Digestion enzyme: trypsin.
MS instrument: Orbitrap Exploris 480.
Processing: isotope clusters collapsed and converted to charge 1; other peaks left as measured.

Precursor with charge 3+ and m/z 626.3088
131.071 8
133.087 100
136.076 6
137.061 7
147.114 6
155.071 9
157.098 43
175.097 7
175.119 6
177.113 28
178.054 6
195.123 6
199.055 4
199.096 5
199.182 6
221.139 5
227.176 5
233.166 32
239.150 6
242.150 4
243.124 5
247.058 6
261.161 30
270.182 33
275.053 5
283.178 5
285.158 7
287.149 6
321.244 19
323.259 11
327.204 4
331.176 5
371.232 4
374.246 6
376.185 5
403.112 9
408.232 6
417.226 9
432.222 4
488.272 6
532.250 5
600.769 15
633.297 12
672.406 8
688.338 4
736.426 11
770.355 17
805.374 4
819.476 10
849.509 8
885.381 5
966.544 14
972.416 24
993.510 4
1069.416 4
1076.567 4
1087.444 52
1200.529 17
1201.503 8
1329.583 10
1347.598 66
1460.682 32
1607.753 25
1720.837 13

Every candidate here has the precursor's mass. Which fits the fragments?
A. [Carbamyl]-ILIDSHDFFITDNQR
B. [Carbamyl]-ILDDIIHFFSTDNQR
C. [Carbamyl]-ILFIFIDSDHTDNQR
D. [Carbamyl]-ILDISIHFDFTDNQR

C, peptide [Carbamyl]-ILFIFIDSDHTDNQR.

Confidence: fairly high
Ions assigned: 157.098 [b_1], 175.119 [y_1], 233.166 [internal LF-CO], 261.161 [internal LF], 270.182 [b_2], 374.246 [internal LFI], 376.185 [internal FID], 408.232 [internal FIF], 417.226 [y_3], 532.250 [y_4], 600.769 [y_10++], 633.297 [y_5], 770.355 [y_6], 885.381 [y_7], 972.416 [y_8], 1087.444 [y_9], 1200.529 [y_10], 1329.583 [y_11-H2O], 1347.598 [y_11], 1607.753 [y_13], 1720.837 [y_14]